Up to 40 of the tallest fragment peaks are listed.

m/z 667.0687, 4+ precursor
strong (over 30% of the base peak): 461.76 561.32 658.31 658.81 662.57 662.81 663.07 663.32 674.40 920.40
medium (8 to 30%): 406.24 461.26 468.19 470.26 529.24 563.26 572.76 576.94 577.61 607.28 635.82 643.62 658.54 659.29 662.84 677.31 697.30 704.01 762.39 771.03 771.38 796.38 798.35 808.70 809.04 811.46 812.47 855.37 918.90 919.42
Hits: {"QLDSNHLEHSSFTDDQHLC[Carbamidomethyl]IIR": 0.90}
Mods: carbamidomethylation on C19; Formula: C112H173N35O39S; Theoretical neutral mass: 2664.2351 Da; Precursor mass error: +4.0 ppm; Precursor neutral mass: 2664.246 Da; Residues the ladder does not order: Q1-L2, D3-E8, S10-F12, T13-D15, C19-R22
Matched peaks:
y6++ 406.24
y7-NH3++ 461.76
y7++ 470.26
b9-NH3++ 529.24
y4 561.32
b10-NH3++ 572.76
y14+++ 576.94
y10++ 635.82
precursor-H2O++++ 662.57
precursor-NH3++++ 662.81
precursor-NH3++++ isotope 663.07
precursor-NH3++++ 2nd isotope 663.32
y5 674.40
b6-H2O 677.31
y13++ 796.38
y20+++ 808.70
y20+++ isotope 809.04
y6 811.46
b15-NH3++ 855.37
b16-H2O++ 918.90
b8-H2O 919.42
b8-NH3 920.40

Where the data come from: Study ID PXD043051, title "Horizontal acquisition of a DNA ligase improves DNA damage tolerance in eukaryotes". The sample was obtained from Adineta vaga. Experimental condition: material: whole animal soluble protein extract. For digestion, trypsin was used. The instrument was timsTOF Pro.